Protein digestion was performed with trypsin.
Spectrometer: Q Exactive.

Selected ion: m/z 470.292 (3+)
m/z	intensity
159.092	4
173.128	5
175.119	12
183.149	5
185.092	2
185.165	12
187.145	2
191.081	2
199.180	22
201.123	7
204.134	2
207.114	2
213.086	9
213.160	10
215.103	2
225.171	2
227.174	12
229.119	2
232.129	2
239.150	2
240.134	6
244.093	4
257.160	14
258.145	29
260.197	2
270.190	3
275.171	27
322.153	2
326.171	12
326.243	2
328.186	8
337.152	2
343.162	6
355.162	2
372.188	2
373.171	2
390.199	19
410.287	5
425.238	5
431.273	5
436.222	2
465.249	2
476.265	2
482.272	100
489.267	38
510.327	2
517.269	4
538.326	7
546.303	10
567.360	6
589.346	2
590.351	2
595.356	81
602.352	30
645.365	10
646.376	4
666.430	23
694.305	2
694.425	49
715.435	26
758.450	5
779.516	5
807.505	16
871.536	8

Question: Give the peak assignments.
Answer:
y2+: 275.171
y3+: 390.199
y4+: 489.267
y5+: 602.352
y6+: 715.435
b2+: 270.190
b4+: 482.272
b5+: 595.356
b6+: 694.425
b7+: 807.505
y2-H2O+: 257.160
y2-NH3+: 258.145
y3-H2O+: 372.188
y3-NH3+: 373.171
b3-H2O++: 175.119
b4-NH3+: 465.249
a5+: 567.360
a6+: 666.430
a7+: 779.516
internal PD-CO: 185.092
internal LV-CO: 185.165
internal LI-CO: 199.180
internal DL-CO: 201.123
internal PD: 213.086
internal LV: 213.160
internal VD: 215.103
internal LI: 227.174
internal DL: 229.119
internal DQ: 244.093
internal LPD: 326.171
internal LVL: 326.243
internal DLV: 328.186
internal VDQ: 343.162
internal PDLV: 425.238
internal PDLVL: 538.326

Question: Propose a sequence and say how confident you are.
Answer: RLPDLVLIVDQK
ID confidence: 99%
Other possibilities: n/a

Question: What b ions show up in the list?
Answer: b2, b4, b5, b6 and b7.